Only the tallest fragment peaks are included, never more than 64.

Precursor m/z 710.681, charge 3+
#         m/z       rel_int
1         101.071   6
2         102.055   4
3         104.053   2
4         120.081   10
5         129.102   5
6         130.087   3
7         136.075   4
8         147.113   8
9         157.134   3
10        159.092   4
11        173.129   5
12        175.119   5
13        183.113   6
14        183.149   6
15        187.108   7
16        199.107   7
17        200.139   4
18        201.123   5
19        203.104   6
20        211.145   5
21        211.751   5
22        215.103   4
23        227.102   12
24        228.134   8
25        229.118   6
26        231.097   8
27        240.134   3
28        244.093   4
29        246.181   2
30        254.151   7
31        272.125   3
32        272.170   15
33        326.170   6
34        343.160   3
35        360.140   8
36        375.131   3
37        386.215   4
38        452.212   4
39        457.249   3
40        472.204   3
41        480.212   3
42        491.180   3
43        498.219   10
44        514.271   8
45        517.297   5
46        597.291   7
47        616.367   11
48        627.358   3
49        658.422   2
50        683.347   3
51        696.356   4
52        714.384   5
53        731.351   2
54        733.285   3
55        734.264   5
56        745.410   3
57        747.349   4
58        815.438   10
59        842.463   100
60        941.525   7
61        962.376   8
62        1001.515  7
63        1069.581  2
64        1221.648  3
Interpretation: TEEMN(deam)QIDVQVPEVGDVVK
Match confidence: 55%
Could also be: TEEMNQ(deam)IDVQVPEVGDVVK, 40%
Source protein: Small ribosomal subunit protein bS1 homolog (ypfD, P38494)
Residues: 2-20
Peak assignments under the best match:
- y1, 147.113
- y2, 246.181
- y3++, 173.129
- y5, 517.297
- y6, 616.367
- y7, 745.410
- y8, 842.463
- y9, 941.525
- y10, 1069.581
- b2, 231.097
- b3, 360.140
- b4, 491.180
- b6, 734.264
- b8, 962.376
- y1-H2O, 129.102
- y1-NH3, 130.087
- a2, 203.104
- internal-DV-CO, 187.108
- internal-PE-CO, 199.107
- internal-VQ-CO, 200.139
- internal-ID-CO, 201.123
- internal-DV, 215.103
- internal-PE, 227.102
- internal-VQ, 228.134
- internal-ID, 229.118
- internal-N(deam)Q, 244.093
- internal-VGD, 272.125
- internal-VPE, 326.170
- internal-DVQ, 343.160
- internal-MN(deam)Q, 375.131
- internal-N(deam)QID, 472.204
- internal-PEVGD, 498.219
- internal-PEVGDV, 597.291
- immonium Q, 101.071
- immonium E, 102.055
- immonium M, 104.053

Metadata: Organism: Bacillus subtilis subsp. subtilis str. 168. Experimental condition: strain: 168. Enzymatic digestion was performed using trypsin. Instrument | Q Exactive.